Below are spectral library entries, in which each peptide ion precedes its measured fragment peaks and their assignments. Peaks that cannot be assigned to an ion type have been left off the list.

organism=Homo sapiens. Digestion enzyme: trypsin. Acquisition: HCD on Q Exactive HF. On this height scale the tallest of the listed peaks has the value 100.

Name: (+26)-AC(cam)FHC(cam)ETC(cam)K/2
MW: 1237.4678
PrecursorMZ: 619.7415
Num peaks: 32
120.080 21 imm(F)
129.102 100 y1-H2O
130.086 47 y1-NH3
133.043 37 imm(C(cam))
147.112 62 y1
230.095 64 a2
258.090 56 b2
289.133 7 y2-H2O
290.116 5 y2-NH3
307.143 39 y2
373.117 8 internal-C(cam)ET-H2O
391.128 10 internal-C(cam)ET
405.158 9 b3
408.190 20 y3
416.148 9 b6²⁺
417.664 13 y6²⁺
427.137 8 internal-HC(cam)E
445.163 13 internal-C(cam)FH
457.667 6 b7-H2O²⁺
514.220 11 a4
519.222 9 y4-H2O
537.233 8 y4
542.217 25 b4
574.206 5 internal-FHC(cam)E
674.251 7 a5
697.262 35 y5
702.245 10 b5
816.309 8 y6-H2O
831.291 12 b6
834.321 31 y6
914.328 6 b7-H2O
981.387 13 y7
Match probability: 90%